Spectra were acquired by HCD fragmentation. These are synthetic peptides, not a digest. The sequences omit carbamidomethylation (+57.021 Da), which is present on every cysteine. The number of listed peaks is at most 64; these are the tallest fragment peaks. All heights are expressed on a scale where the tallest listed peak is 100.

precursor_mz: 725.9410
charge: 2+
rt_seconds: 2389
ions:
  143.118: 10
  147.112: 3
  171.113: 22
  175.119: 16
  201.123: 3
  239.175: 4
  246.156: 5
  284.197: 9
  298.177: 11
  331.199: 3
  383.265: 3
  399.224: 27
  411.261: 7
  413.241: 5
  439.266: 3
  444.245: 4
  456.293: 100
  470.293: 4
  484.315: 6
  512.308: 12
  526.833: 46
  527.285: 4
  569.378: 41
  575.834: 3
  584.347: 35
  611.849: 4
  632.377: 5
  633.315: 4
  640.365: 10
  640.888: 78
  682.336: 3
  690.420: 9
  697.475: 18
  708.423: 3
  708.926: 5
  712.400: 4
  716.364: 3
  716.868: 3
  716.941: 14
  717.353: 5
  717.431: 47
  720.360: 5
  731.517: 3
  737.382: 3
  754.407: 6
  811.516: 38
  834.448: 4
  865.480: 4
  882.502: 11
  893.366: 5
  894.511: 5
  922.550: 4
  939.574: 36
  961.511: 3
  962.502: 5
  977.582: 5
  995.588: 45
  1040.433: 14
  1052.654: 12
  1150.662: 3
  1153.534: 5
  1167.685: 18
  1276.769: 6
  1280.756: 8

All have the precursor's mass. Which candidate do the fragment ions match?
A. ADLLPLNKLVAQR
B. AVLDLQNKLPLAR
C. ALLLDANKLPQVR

It's B: AVLDLQNKLPLAR. The number of matched b and y ions is 4 for A, 23 for B and 3 for C.

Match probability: 0.99
Explained peaks: 143.118: a_2 | 171.113: b_2 | 175.119: y_1 | 246.156: y_2 | 284.197: b_3 | 399.224: b_4 | 439.266: y_4-17 | 456.293: y_4 | 470.293: y_8^2 | 484.315: a_5 | 512.308: b_5 | 526.833: y_9^2 | 569.378: y_5 | 575.834: y_10-17^2 | 584.347: y_10^2 | 632.377: y_11-17^2 | 640.365: b_6 | 640.888: y_11^2 | 690.420: y_12^2 | 697.475: y_6 | 716.941: p-18^2 | 717.431: p-17^2 | 737.382: b_7-17 | 754.407: b_7 | 811.516: y_7 | 865.480: b_8-17 | 882.502: b_8 | 922.550: y_8-17 | 939.574: y_8 | 977.582: b_9-18 | 995.588: b_9 | 1052.654: y_9 | 1150.662: y_10-17 | 1167.685: y_10 | 1276.769: b_12